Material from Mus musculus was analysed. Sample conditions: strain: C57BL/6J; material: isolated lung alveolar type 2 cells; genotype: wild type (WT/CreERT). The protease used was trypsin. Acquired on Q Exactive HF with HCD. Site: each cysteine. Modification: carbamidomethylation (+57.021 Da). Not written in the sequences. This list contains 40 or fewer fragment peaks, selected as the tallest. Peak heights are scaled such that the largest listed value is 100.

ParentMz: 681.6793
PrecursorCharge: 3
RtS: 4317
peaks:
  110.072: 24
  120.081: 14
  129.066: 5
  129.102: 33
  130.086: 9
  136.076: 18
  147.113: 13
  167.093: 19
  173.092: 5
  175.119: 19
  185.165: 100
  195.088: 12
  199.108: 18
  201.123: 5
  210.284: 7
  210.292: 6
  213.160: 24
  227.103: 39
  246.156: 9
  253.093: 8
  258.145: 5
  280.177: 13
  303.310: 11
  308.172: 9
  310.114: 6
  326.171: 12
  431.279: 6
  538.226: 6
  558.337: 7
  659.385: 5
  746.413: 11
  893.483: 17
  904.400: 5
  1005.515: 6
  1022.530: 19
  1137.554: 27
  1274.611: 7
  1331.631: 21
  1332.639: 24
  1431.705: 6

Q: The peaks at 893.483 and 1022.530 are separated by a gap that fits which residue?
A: The peaks are 129.047 apart, matching glutamate (E) with residue mass 129.043.

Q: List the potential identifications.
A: LVSSPEVGHDEFSTQALAR
Conf.: 0.99
Other contenders: -

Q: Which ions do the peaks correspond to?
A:
m/z 175.12: y1
m/z 246.16: y2
m/z 558.34: y5
m/z 659.39: y6
m/z 746.41: y7
m/z 893.48: y8
m/z 1022.53: y9
m/z 1137.55: y10
m/z 1274.61: y11
m/z 1331.63: y12
m/z 213.16: b2
m/z 185.17: a2
m/z 167.09: internal GH-CO
m/z 195.09: internal GH
m/z 199.11: internal PE-CO
m/z 227.10: internal PE
m/z 253.09: internal HD
m/z 310.11: internal GHD
m/z 326.17: internal PEV
m/z 110.07: Imm-H
m/z 120.08: Imm-F
m/z 1332.64: y12 isotope

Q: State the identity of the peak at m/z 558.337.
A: The peak at m/z 558.337 is the ion y5, which here means the last 5 residues (QALAR), charge 1+.

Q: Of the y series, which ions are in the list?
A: y1, y2, y5, y6, y7, y8, y9, y10, y11 and y12.

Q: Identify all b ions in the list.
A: b2.